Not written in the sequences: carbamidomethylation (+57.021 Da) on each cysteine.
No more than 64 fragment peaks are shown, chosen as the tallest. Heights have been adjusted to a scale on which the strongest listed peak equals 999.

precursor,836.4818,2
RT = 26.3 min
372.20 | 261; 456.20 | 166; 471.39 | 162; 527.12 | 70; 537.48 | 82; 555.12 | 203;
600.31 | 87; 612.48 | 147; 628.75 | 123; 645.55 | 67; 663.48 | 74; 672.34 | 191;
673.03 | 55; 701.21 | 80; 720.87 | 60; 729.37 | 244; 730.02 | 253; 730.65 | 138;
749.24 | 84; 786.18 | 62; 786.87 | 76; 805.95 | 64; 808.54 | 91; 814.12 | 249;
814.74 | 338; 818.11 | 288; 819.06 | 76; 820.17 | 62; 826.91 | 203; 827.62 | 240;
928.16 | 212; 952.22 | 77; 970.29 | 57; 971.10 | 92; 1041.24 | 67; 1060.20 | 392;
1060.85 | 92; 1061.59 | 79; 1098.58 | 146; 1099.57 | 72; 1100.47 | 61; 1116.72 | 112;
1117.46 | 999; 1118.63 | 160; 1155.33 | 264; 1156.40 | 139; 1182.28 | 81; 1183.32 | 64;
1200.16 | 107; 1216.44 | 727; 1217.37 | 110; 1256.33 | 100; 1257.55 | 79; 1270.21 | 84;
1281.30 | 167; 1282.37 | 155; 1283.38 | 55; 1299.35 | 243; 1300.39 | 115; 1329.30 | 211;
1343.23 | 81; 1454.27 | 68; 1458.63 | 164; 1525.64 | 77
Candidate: VDKIVGPGNQYVALAK
Confidence in the match: 0.98
Elemental formula: C76H126N20O22 | Mass error: +8.1 ppm | Matched intensity: 35% | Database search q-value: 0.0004 | Source protein: Histidinol dehydrogenase (hisD, A0A2T5IDB5)
Explained peaks: 1117.46 y11, 1216.44 y12, 1060.20 y10, 729.37 y14^2, 827.62 parent-H2O^2, 555.12 b5, 456.20 b4, 1118.63 y11+i, 1217.37 y12+i, 749.24 b8-NH3, 1525.64 b15, 786.87 y15^2, 527.12 a5

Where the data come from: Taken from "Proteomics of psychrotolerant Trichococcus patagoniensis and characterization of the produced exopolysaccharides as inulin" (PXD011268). The analysed material came from Trichococcus patagoniensis. Sample details: strain: DSM 18806T; material: cells; treatment: growth at 30 °C; extract: French press lysate, in-gel tryptic digest; fraction: gel slice b. Peptides were generated by digestion with trypsin. MS/MS on LTQ Orbitrap, fragmentation by CID. Fragment tolerance: 0.5 m/z.